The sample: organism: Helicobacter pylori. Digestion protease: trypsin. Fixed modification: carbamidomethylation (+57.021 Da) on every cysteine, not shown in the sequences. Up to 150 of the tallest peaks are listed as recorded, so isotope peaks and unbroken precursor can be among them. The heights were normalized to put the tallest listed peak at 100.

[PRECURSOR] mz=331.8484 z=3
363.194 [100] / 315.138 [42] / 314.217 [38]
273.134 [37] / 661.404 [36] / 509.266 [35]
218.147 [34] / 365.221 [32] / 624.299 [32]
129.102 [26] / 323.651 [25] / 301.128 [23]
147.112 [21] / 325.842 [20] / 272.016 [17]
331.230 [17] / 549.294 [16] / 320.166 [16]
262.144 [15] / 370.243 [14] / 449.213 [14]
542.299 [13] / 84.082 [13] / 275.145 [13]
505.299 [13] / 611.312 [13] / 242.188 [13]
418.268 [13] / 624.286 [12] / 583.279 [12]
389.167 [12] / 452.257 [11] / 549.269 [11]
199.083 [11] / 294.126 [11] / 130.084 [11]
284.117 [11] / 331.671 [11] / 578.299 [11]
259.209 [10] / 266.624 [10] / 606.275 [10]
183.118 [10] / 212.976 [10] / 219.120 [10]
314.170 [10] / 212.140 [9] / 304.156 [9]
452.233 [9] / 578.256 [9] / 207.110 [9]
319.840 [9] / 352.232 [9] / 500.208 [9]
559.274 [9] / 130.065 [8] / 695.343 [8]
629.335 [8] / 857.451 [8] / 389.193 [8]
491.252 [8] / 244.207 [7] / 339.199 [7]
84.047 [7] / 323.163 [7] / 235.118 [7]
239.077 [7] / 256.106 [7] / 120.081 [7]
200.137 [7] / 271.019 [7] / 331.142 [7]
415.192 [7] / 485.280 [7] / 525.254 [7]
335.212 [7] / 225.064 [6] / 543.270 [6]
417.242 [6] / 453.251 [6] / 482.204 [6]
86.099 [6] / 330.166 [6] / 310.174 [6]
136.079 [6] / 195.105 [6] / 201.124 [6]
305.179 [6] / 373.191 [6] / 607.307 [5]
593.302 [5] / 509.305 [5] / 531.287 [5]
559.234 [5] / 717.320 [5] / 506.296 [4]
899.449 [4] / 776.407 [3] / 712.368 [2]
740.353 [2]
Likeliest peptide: KIQN[Deamidated]GSFAK
Confidence in the match: high
Modifications: deamidation on N4
Monoisotopic mass: 992.5291 Da
Precursor error: -5.8 ppm
Organism: Helicobacter pylori
Observed mass: 992.523 Da
Residues the ladder does not order: K1-I2
Labelled peaks:
m/z 147.11: y1
m/z 218.15: y2
m/z 365.22: y3
m/z 452.26: y4
m/z 509.27: y5
m/z 624.30: y6
m/z 242.19: b2
m/z 370.24: b3
m/z 485.28: b4
m/z 542.30: b5
m/z 629.34: b6
m/z 776.41: b7
m/z 129.10: y1-H2O
m/z 130.08: y1-NH3
m/z 201.12: y2-NH3
m/z 491.25: y5-H2O
m/z 352.23: b3-H2O
m/z 611.31: b6-H2O
m/z 325.84: precursor-H2O(3+)
m/z 84.08: K-NH3 immonium
m/z 86.10: L/I immonium
m/z 120.08: F immonium